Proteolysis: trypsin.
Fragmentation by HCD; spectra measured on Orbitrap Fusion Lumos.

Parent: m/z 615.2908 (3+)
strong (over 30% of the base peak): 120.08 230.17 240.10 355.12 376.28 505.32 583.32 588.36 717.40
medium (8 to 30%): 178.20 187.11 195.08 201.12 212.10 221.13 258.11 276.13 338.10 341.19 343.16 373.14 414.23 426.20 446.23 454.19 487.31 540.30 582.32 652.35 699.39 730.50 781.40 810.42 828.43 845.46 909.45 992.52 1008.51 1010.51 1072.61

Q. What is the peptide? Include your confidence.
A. EQDVQSTFQEM[Oxidation]EK[TMT6plex]
Conf.: secure
Close rivals: nothing close

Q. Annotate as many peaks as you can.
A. 376.28 is y1, 505.32 is y2, 652.35 is y3, 781.40 is y4, 909.45 is y5, 258.11 is b2, 373.14 is b3, 487.31 is y2-H2O, 588.36 is y3-CH4SO, 717.40 is y4-CH4SO, 845.46 is y5-CH4SO, 446.23 is y5-H2O++, 992.52 is y6-CH4SO, 240.10 is b2-H2O, 355.12 is b3-H2O, 454.19 is b4-H2O, 276.13 is int. FQ, 343.16 is int. QDV, 120.08 is F immonium, 230.17 is whole tag

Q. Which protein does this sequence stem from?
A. 3-oxoacyl-[acyl-carrier-protein] reductase (Cbr4, Q91VT4), residues 60 to 72.